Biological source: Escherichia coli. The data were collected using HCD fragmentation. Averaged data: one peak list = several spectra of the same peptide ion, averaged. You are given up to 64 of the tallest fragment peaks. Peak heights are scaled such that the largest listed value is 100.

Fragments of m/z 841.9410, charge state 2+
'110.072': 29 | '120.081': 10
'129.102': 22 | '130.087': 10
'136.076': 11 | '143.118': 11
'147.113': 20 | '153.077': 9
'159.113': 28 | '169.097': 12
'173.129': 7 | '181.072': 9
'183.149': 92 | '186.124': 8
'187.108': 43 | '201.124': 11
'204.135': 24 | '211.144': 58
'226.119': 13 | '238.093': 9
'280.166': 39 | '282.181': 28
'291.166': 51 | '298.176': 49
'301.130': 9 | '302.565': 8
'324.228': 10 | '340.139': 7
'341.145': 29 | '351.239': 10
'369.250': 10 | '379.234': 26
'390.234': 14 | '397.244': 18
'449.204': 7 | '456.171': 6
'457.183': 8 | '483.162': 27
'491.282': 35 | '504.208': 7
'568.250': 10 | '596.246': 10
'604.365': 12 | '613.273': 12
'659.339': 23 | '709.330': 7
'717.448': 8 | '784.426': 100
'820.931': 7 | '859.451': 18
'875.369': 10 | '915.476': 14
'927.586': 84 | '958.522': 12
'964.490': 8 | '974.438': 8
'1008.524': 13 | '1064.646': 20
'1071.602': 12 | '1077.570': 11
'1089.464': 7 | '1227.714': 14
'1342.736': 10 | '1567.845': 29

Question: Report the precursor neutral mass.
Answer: Using (m/z − 1.00728) × 2, the mass is 1681.867 Da.

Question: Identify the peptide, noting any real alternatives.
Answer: DPQDYHPLLITVSGK
Reliability: very strong
Competing matches: none

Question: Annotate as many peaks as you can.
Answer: {"y14++": 784.426, "PL-CO internal": 183.149, "y9": 927.586, "PL internal": 211.144, "y3": 291.166, "y2-NH3": 187.108, "y5": 491.282, "y14": 1567.845, "b3": 341.145, "imm(H)": 110.072, "y2": 204.135, "y1-H2O": 129.102, "y1": 147.113, "y10": 1064.646, "y4": 390.234, "y11": 1227.714, "PQ internal": 226.119, "y6": 604.365, "TV internal": 201.124, "imm(Y)": 136.076, "y12": 1342.736, "PLL internal": 324.228, "y1-NH3": 130.087, "YH internal": 301.130, "y7": 717.448, "y2-H2O": 186.124, "PQDY internal": 504.208, "TV-CO internal": 173.129, "b4": 456.171}

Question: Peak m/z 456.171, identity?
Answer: Identity of m/z 456.171: b4 - the first 4 residues (DPQD), charge 1+.

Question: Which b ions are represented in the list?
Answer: b3 and b4.

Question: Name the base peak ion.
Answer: m/z 784.426 = y14++; the last 14 residues (PQDYHPLLITVSGK), charge 2+.